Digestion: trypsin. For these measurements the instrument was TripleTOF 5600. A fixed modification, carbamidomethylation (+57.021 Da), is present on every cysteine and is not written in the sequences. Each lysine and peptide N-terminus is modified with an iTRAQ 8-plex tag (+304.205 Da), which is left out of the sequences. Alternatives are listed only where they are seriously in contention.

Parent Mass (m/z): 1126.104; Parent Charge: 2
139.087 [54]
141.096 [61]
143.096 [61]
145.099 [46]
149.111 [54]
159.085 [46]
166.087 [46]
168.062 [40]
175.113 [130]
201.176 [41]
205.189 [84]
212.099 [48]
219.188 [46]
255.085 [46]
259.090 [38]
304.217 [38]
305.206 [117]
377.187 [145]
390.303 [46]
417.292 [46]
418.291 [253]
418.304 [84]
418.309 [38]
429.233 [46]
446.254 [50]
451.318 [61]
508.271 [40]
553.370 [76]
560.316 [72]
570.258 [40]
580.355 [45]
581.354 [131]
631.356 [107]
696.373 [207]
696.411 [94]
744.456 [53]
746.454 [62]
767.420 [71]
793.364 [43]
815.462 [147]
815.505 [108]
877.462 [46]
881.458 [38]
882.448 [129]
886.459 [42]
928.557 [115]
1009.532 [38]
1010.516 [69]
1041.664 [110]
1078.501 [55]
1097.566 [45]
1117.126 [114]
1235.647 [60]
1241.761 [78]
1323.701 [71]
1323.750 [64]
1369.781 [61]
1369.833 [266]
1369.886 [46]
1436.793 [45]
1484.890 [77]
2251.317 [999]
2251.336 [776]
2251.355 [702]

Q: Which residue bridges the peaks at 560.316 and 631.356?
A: The gap equals 71.040 and corresponds to alanine (A), which has a residue mass of 71.037.

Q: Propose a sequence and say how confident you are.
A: LYDADQSLLLALANTGIR
Probability correct: 99%

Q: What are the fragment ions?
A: 390.303 a1, 418.291 b1, 553.370 a2, 560.316 y5, 581.354 b2, 631.356 y6, 767.420 b4, 815.462 y8, 882.448 b5, 928.557 y9, 1010.516 b6, 1117.126 prec-H2O²⁺, 1241.761 y12, 1323.701 b9, 1369.833 y13, 1436.793 b10